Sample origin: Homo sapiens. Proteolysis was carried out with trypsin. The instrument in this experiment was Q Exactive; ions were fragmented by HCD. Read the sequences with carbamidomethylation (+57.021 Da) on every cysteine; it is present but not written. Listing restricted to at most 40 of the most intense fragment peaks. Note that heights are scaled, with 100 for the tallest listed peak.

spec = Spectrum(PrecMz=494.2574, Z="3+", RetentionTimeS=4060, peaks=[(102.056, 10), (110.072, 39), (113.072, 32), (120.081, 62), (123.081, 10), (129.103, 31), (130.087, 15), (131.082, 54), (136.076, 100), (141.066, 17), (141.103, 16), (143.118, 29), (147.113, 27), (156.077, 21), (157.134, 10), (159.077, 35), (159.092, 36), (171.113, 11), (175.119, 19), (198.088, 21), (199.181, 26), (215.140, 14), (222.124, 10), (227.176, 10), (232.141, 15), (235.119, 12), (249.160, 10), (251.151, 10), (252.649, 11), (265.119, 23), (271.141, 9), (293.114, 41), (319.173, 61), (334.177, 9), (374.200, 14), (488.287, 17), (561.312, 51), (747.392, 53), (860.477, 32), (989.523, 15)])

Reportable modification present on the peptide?
Yes, record a diglycine remnant of ubiquitin on K9.

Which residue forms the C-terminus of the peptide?
Arginine [R].

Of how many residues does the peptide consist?
Peptide length = 12 residues.

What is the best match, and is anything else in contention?
GTGLYELWK(gg)SGR (confident)

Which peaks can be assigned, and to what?
- y1, 175.119
- y2, 232.141
- y3, 319.173
- y4, 561.312
- y5, 747.392
- y5^2, 374.200
- y6, 860.477
- y7, 989.523
- b2, 159.077
- b2-H2O, 141.066
- b3-H2O, 198.088
- a2, 131.082
- int(GL-CO), 143.118
- int(GL), 171.113
- int(YE-CO), 265.119
- int(YE), 293.114
- int(GLY), 334.177
- Imm-E, 102.056
- Imm-Y, 136.076
- Imm-W, 159.092

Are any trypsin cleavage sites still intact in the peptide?
Zero missed sites.

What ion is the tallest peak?
mz=136.076; ion=Imm-Y; description=the immonium ion of tyrosine

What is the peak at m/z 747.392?
The ion y5 gives the peak at m/z 747.392; it corresponds to the last 5 residues (WKSGR), charge 1+.

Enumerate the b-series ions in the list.
b2.